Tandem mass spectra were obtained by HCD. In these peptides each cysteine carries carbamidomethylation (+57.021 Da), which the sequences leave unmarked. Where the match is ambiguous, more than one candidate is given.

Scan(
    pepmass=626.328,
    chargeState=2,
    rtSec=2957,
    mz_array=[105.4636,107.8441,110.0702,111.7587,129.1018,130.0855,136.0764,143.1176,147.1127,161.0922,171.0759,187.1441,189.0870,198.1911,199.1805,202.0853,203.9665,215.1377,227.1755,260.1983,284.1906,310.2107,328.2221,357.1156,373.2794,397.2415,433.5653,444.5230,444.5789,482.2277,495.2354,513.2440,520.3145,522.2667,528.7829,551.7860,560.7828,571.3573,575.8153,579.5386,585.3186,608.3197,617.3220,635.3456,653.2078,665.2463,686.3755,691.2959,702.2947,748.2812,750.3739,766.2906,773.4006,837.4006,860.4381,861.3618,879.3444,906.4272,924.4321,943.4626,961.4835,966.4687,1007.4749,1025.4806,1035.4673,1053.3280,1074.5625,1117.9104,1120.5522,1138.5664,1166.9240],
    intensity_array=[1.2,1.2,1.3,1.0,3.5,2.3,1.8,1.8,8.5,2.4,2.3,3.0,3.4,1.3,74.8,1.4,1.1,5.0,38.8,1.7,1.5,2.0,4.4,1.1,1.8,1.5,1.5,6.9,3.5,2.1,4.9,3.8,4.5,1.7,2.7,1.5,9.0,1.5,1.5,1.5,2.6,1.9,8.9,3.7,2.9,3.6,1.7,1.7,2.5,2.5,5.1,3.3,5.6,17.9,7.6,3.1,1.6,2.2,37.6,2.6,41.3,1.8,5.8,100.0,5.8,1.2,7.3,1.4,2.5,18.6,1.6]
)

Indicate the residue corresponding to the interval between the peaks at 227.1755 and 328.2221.
A residue mass of 101.0477, that of threonine (T), matches the observed gap of 101.0466.

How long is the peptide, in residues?
Number of residues: 11.

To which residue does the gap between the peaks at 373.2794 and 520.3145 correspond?
Spacing 147.0351 -> methionine (M) with oxidation, residue mass 147.0354.

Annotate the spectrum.
mz,ion
147.11,y1
260.20,y2
373.28,y3
520.31,y4
635.35,y5
750.37,y6
837.40,y7
924.43,y8
1025.48,y9
513.24,y9++
1138.57,y10
227.18,b2
328.22,b3
129.10,y1-H2O
130.09,y1-NH3
686.38,y6-CH4SO
773.40,y7-CH4SO
860.44,y8-CH4SO
906.43,y8-H2O
961.48,y9-CH4SO
1007.47,y9-H2O
1074.56,y10-CH4SO
1120.55,y10-H2O
560.78,y10-H2O++
310.21,b3-H2O
397.24,b4-H2O
861.36,b8-H2O
199.18,a2
161.09,TS-CO internal
171.08,TS-H2O internal
187.14,LT-CO internal
189.09,TS internal
215.14,LT internal

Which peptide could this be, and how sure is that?
ILTSSDDM(+15.99)LIK (very strong, 99%)